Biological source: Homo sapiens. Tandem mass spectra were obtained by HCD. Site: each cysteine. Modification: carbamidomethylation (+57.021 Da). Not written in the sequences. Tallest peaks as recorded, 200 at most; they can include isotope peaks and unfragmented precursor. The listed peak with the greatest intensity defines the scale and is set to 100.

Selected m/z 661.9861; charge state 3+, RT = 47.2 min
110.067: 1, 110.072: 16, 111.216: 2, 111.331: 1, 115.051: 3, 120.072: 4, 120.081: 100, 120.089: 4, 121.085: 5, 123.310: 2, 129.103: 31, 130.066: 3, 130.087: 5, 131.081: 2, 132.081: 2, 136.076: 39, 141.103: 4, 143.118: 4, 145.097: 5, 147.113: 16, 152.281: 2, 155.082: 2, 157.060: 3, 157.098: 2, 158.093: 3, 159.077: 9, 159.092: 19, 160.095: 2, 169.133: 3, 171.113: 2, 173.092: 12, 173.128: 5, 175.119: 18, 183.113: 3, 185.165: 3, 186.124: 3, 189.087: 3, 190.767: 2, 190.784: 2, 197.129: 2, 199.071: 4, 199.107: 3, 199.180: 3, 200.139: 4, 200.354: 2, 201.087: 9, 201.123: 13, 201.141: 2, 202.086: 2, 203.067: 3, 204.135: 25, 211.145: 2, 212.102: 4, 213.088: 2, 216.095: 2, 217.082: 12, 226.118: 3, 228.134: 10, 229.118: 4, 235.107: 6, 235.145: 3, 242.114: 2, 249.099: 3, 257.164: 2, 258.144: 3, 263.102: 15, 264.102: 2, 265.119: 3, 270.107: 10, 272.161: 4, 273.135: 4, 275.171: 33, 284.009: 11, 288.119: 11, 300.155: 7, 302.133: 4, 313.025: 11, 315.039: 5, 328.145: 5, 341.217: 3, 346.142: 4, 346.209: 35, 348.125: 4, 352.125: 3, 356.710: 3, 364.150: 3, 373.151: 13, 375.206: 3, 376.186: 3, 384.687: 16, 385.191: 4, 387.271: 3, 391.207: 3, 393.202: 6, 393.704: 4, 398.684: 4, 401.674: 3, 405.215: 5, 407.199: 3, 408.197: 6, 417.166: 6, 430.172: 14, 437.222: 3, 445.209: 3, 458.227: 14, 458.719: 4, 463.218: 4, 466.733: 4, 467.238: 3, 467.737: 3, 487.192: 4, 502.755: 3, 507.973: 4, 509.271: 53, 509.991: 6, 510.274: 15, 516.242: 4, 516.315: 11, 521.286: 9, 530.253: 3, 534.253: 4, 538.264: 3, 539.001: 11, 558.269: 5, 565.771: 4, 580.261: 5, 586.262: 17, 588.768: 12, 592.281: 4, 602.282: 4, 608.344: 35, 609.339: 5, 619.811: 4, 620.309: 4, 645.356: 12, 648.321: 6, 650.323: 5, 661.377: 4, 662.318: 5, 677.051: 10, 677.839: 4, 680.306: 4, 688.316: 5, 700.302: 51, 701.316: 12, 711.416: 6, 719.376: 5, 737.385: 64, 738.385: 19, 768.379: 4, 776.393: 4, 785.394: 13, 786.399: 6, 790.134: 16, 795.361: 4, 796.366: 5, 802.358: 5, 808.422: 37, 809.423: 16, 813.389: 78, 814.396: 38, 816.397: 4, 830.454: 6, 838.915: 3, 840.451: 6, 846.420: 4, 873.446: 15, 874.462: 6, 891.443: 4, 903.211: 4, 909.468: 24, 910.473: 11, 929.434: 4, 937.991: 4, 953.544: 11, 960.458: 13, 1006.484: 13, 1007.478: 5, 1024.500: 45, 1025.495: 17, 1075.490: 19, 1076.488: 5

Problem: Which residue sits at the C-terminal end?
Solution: K, that is, lysine.

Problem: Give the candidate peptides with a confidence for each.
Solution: YEHGVNLFDTAEVYAAGK [99%]

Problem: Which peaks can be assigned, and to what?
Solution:
110.072,imm. H
120.081,imm. F
121.085,imm. F 13C
129.103,y(1)-H2O
130.087,y(1)-NH3
136.076,imm. Y
145.097,internal-TA-CO
147.113,y(1)
155.082,internal-TA-H2O
157.098,internal-GV
173.092,internal-TA
186.124,y(2)-H2O
189.087,internal-DT-CO
199.071,internal-DT-H2O
200.139,internal-NL-CO
201.087,internal-AE
201.123,internal-EV-CO
204.135,y(2)
217.082,internal-DT
228.134,internal-NL
229.118,internal-EV
235.107,internal-YA
258.144,y(3)-NH3
263.102,internal-FD
265.119,a(2)
270.107,internal-DTA-H2O
275.171,y(3)
288.119,internal-DTA
300.155,internal-AEV
302.133,internal-TAE
346.142,internal-FDT-H2O
346.209,y(4)
364.150,internal-FDT
376.186,internal-LFD
398.684,b(7)-NH3++
405.215,internal-VYAA
407.199,b(7)++
408.197,internal-HGVN
430.172,b(3)
463.218,internal-AEVY
487.192,b(4)
509.271,y(5)
510.274,y(5) 13C
558.269,a(5)
580.261,b(10)-NH3++
586.262,b(5)
588.768,b(10)++
608.344,y(6)
680.306,b(12)-NH3++
700.302,b(6)
719.376,y(7)-H2O
737.385,y(7)
738.385,y(7) 13C
785.394,a(7)
786.399,a(7) 13C
796.366,b(7)-NH3
808.422,y(8)
809.423,y(8) 13C
813.389,b(7)
814.396,b(7) 13C
846.420,y(16)++
891.443,y(9)-H2O
909.468,y(9)
910.473,y(9) 13C
960.458,b(8)
1006.484,y(10)-H2O
1024.500,y(10)
1025.495,y(10) 13C
1075.490,b(9)
1076.488,b(9) 13C

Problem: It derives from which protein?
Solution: Voltage-gated potassium channel subunit beta-3 (KCNAB3, O43448), residues 118 to 135.

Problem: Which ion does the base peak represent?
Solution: The signal at m/z 120.081 corresponds to imm. F, namely the immonium ion of phenylalanine.